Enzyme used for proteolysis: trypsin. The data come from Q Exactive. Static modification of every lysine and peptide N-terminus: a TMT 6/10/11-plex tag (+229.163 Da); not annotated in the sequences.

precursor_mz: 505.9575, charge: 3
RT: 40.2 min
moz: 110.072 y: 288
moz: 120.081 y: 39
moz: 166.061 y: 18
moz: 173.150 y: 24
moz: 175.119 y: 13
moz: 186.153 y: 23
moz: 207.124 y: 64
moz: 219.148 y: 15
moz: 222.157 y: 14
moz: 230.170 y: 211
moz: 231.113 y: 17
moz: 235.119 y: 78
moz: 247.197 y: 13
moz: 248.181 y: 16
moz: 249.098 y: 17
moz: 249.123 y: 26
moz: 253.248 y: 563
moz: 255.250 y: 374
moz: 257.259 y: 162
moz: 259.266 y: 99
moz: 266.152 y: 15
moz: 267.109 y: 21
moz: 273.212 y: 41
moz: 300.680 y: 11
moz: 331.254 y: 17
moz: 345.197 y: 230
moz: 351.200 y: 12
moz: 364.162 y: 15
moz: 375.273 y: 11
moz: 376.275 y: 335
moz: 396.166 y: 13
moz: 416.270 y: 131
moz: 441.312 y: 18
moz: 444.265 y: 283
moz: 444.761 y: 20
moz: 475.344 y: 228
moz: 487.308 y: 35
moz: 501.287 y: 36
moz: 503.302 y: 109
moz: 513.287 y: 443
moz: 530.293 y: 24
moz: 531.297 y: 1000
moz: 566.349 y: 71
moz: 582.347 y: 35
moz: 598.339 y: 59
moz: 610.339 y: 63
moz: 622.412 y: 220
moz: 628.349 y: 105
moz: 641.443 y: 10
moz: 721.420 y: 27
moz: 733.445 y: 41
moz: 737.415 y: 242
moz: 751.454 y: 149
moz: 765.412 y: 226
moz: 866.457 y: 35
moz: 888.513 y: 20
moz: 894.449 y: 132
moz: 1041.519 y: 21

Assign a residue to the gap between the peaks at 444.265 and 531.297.
The spacing comes out at 87.032. That corresponds to serine (S), residue mass 87.032.

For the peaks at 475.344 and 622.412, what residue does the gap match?
Delta = 147.068; match: phenylalanine (F) (residue mass 147.068).

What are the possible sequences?
DVSPHEFVK [99%]

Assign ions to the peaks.
376.275 -> y1, 475.344 -> y2, 622.412 -> y3, 751.454 -> y4, 888.513 -> y5, 444.761 -> y5 2+, 345.197 -> b1, 444.265 -> b2, 531.297 -> b3, 628.349 -> b4, 765.412 -> b5, 894.449 -> b6, 1041.519 -> b7, 733.445 -> y4-H2O, 513.287 -> b3-H2O, 610.339 -> b4-H2O, 416.270 -> a2, 503.302 -> a3, 737.415 -> a5, 866.457 -> a6, 207.124 -> PH-CO internal, 235.119 -> PH internal, 249.098 -> HE-H2O internal, 267.109 -> HE internal, 364.162 -> PHE internal, 110.072 -> H immonium, 120.081 -> F immonium, 230.170 -> cleaved tag